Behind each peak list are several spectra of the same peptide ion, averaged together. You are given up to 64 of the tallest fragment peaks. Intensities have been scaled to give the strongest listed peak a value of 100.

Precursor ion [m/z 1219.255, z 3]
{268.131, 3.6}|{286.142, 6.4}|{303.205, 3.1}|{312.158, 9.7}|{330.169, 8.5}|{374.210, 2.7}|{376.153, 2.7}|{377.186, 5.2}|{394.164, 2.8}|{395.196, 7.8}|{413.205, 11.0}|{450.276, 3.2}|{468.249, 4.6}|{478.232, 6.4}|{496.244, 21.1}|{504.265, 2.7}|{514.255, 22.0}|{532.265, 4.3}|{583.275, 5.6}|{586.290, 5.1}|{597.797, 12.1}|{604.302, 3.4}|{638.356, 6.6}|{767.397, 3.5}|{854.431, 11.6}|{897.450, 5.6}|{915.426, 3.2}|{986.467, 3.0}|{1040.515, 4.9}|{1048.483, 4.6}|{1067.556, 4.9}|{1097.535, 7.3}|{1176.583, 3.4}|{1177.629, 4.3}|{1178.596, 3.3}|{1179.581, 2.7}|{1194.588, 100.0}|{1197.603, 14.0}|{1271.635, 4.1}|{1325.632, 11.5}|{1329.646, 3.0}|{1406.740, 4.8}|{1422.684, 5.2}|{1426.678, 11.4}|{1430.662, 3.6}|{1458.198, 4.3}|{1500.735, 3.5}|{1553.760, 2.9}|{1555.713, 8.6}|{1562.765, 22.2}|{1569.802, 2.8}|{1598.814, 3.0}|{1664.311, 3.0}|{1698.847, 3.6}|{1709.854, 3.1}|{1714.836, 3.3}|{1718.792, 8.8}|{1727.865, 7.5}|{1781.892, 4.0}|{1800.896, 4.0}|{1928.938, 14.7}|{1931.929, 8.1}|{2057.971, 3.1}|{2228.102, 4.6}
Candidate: EVTTTPLAADDWKGLEPIYETMPGWSESTFGVK
Reliability: 99%
Runners-up: none
Modifications: none
Calculated monoisotopic mass: 3654.7440 Da
Cleavages seen: 18 of 32
Stretches of unproven order: E1-T3, P6-D11, K13-L15, P17-I18, S28-T29, G31-K33
Marked peaks: 303.205 -> y3, 450.276 -> y4, 638.356 -> y6, 767.397 -> y7, 854.431 -> y8, 1040.515 -> y9, 1097.535 -> y10, 1194.588 -> y11, 597.797 -> y11²⁺, 1325.632 -> y12, 1426.678 -> y13, 1555.713 -> y14, 1718.792 -> y15, 1928.938 -> y17, 2057.971 -> y18, 1178.596 -> y21²⁺, 1271.635 -> y22²⁺, 1562.765 -> y28²⁺, 330.169 -> b3, 532.265 -> b5, 1598.814 -> b15, 1727.865 -> b16, 1176.583 -> y11-H2O, 1553.760 -> y28-H2O²⁺, 312.158 -> b3-H2O, 413.205 -> b4-H2O, 514.255 -> b5-H2O, 1709.854 -> b16-H2O, 504.265 -> a5, 374.210 -> internal PIY, 376.153 -> internal YET-H2O, 394.164 -> internal YET, 468.249 -> internal PLAAD, 583.275 -> internal PLAADD, 604.302 -> internal PIYET

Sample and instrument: Sampled organism(s): Escherichia coli. MS/MS fragmentation: HCD.